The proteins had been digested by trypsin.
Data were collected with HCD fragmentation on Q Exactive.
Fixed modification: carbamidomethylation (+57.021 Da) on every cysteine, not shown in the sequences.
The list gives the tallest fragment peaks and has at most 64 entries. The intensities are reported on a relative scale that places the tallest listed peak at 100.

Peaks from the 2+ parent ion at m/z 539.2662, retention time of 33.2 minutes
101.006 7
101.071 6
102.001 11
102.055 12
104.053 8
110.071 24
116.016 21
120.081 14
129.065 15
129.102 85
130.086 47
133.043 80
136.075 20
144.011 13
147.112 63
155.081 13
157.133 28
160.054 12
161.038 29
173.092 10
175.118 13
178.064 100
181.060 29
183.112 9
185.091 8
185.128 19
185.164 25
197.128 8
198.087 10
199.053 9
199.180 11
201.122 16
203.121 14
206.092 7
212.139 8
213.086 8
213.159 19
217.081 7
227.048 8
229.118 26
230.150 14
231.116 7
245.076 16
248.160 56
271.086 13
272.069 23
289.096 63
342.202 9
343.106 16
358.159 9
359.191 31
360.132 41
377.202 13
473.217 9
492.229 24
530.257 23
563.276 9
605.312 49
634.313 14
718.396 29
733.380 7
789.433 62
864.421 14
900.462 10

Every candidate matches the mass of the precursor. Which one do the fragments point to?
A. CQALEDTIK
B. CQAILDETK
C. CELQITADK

B (CQAILDETK). Looking at matched b and y ions, we get 7 for A, 10 for B and 1 for C.

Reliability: 99%
Fragment annotation: Q immonium at 101.071, E immonium at 102.055, y1-H2O at 129.102, y1-NH3 at 130.086, a1 at 133.043, y1 at 147.112, int. AI-CO at 157.133, int. AI at 185.128, int. LD-CO at 201.122, int. DE-CO at 217.081, int. LD at 229.118, y2-H2O at 230.150, int. DE at 245.076, y2 at 248.160, b2-H2O at 271.086, b2-NH3 at 272.069, b2 at 289.096, int. ILD at 342.202, b3-NH3 at 343.106, int. LDE at 358.159, y3-H2O at 359.191, b3 at 360.132, y3 at 377.202, b4 at 473.217, y4 at 492.229, parent-H2O++ at 530.257, y5 at 605.312, y6 at 718.396, y7 at 789.433, y8-NH3 at 900.462